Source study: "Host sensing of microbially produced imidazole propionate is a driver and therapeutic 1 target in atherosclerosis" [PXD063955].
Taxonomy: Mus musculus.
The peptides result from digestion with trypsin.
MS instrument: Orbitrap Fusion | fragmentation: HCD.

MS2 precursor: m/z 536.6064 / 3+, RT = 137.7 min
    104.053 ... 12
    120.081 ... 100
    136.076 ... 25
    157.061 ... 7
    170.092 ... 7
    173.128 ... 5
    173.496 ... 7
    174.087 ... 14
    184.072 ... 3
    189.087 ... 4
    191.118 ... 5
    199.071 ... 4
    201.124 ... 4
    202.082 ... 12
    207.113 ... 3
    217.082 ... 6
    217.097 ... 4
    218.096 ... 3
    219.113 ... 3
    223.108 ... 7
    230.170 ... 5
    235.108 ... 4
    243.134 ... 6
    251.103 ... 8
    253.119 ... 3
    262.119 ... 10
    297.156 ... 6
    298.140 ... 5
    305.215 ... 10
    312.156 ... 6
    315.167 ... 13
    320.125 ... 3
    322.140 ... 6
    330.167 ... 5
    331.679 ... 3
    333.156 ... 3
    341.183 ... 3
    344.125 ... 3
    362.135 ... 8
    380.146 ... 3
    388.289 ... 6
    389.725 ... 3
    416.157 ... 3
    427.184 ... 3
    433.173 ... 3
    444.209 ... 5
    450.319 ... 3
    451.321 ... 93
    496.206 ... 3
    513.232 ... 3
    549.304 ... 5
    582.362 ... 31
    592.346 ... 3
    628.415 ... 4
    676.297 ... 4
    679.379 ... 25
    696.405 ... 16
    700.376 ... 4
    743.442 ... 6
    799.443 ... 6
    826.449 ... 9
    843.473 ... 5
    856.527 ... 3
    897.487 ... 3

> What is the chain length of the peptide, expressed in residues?
Residues: 11.

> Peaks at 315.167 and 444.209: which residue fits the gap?
A difference of 129.042 is observed; it matches glutamate (E), residue mass 129.043.

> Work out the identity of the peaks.
104.053 imm. M
120.081 imm. F
136.076 imm. Y
173.128 int. SL-28
174.087 a2
184.072 b2-18
189.087 int. ES-28
191.118 int. AF-28
199.071 int. ES-18
201.124 int. SL
202.082 b2
207.113 int. YA-28
217.082 int. ES
219.113 int. AF
223.108 int. SY-28
235.108 int. YA
243.134 int. LE
251.103 int. SY
262.119 int. FN
297.156 b3-18
298.140 b3-17
305.215 tag ion
312.156 int. SLE-18
315.167 b3
322.140 int. SYA
330.167 int. SLE
333.156 int. AFN
362.135 int. ESY-18
380.146 int. ESY
427.184 b4-17
444.209 b4
451.321 y1
513.232 b5-18
582.362 y2
676.297 b6-18
679.379 y3-17
696.405 y3
826.449 y4-17
843.473 y4
897.487 y5-17

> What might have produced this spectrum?
- NSLESYAFNMK[TMTpro] | almost certain, 99%